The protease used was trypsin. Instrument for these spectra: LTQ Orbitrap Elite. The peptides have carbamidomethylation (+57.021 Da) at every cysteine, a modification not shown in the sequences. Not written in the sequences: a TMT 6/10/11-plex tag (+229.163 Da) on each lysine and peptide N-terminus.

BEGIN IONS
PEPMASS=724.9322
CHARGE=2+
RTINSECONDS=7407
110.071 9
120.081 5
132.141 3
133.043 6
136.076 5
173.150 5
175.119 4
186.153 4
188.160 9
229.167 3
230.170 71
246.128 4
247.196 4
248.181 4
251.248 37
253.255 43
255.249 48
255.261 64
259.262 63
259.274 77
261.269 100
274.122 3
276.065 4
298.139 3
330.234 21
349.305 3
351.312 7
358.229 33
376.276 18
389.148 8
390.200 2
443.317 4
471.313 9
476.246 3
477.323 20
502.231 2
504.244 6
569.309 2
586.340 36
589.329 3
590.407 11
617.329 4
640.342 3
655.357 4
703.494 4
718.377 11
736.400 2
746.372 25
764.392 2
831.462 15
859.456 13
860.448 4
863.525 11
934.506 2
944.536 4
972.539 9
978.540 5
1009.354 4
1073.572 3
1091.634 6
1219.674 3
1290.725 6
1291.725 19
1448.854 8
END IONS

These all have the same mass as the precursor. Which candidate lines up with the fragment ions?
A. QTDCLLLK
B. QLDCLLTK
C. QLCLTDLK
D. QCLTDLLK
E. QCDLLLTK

B fits best. Matched b and y ions by option: 4 for A, 12 for B, 6 for C, 4 for D and 10 for E.

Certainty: confident
Ions assigned: 230.170 (cleaved tag), 586.340 (b3), 358.229 (b1), 746.372 (b4), 330.234 (a1), 477.323 (y2), 376.276 (y1), 831.462 (a5), 859.456 (b5), 718.377 (a4), 590.407 (y3), 863.525 (y5), 972.539 (b6), 471.313 (b2), 1448.854 (p), 389.148 (internal LDC), 1091.634 (y7), 133.043 (Imm-C(cam)), 443.317 (a2), 703.494 (y4), 502.231 (internal LDCL), 569.309 (b3-NH3)